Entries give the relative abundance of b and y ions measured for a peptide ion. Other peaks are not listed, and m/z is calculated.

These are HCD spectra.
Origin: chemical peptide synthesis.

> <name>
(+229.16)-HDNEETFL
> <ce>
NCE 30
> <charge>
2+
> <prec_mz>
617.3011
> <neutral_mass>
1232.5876
#m/z abundance ion
132.102 93 y1
279.170 697 y2
363.174 534 b4 2+
367.229 93 b1
380.218 46 y3
427.696 976 b5 2+
478.220 999 b6 2+
482.256 163 b2
551.754 93 b7 2+
596.299 163 b3
725.342 279 b4
854.384 581 b5
955.432 604 b6
1102.500 70 b7

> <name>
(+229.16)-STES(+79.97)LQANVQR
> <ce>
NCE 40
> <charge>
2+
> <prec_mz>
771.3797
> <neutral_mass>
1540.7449
#m/z abundance ion
175.119 999 y1
303.178 140 y2
317.202 480 b1
402.246 110 y3
418.250 280 b2
516.289 130 y4
547.292 350 b3
587.326 180 y5
715.385 100 y6
828.469 220 y7

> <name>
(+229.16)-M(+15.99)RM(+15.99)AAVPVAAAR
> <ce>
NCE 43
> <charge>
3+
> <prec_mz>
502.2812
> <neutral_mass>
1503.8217
#m/z abundance ion
159.100 10 y3 2+
175.119 899 y1
246.156 100 y2
267.157 70 b2 2+
292.679 390 y6 2+
317.193 150 y3
376.193 10 b4 2+
377.206 30 b1
388.230 669 y4
411.712 30 b5 2+
461.246 70 b6 2+
487.299 330 y5
509.772 20 b7 2+
559.307 20 b8 2+
564.819 30 y11 2+
584.352 999 y6
683.420 80 y7
754.457 70 y8
825.494 120 y9

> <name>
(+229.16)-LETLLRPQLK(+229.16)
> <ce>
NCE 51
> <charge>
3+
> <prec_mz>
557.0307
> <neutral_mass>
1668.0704
#m/z abundance ion
343.254 460 b1
376.276 589 y1
472.297 849 b2
489.360 420 y2
573.345 999 b3
599.398 60 y8 2+
617.418 200 y3
686.429 460 b4
714.471 390 y4
799.513 140 b5

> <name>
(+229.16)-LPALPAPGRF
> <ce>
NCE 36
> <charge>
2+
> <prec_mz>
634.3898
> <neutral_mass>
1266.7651
#m/z abundance ion
166.086 30 y1
343.254 470 b1
440.307 20 b2
476.262 50 y4
511.344 100 b3
547.299 10 y5
551.850 40 b9 2+
624.428 200 b4
644.352 220 y6
721.481 10 b5
757.436 40 y7
792.518 100 b6
828.473 50 y8
925.525 999 y9
946.592 10 b8

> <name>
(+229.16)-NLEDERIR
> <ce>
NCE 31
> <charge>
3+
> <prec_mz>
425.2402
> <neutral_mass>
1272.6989
#m/z abundance ion
175.119 60 y1
222.656 60 y3 2+
287.177 999 y4 2+
288.203 30 y2
344.213 80 b1
344.690 50 y5 2+
457.297 70 b2
493.759 40 b6 2+
586.340 40 b3
701.367 210 b4